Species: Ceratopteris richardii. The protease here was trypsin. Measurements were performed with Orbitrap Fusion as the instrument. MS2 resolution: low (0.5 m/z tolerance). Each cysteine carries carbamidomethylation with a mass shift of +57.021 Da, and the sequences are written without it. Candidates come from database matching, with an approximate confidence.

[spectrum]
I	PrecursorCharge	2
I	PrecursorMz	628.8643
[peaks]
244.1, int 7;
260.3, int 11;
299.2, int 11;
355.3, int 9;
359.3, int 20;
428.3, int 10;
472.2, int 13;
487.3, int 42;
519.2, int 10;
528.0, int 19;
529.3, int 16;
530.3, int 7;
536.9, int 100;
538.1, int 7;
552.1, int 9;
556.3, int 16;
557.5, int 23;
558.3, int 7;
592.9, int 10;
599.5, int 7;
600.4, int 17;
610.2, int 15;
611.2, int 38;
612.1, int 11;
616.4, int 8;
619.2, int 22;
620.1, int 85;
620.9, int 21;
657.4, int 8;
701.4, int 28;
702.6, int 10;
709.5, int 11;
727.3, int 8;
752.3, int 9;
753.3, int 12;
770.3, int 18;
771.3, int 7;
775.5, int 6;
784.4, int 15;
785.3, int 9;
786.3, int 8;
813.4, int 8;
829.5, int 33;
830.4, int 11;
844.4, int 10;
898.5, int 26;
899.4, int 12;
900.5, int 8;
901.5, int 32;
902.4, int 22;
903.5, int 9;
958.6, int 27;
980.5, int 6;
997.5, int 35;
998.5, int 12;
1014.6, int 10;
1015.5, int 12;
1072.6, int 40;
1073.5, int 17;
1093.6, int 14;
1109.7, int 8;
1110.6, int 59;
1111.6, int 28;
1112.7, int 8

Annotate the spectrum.
260.3 → y2
359.3 → y3
487.3 → y4
600.4 → y5
701.4 → y6
829.5 → y7
958.6 → y8
1072.6 → y9
536.9 → y9^2+
299.2 → b3
428.3 → b4
556.3 → b5
657.4 → b6
770.3 → b7
898.5 → b8
997.5 → b9
1110.6 → b10
752.3 → b7-H2O
753.3 → b7-NH3
980.5 → b9-NH3
1093.6 → b10-NH3
620.1 → p-H2O^2+
771.3 → b7 13C
830.4 → y7 13C
899.4 → b8 13C
998.5 → b9 13C
1073.5 → y9 13C
1111.6 → b10 13C

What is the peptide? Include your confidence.
1. AINEQTLQVLK - 0.99

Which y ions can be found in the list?
y2, y3, y4, y5, y6, y7, y8 and y9.

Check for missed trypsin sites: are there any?
The peptide contains none.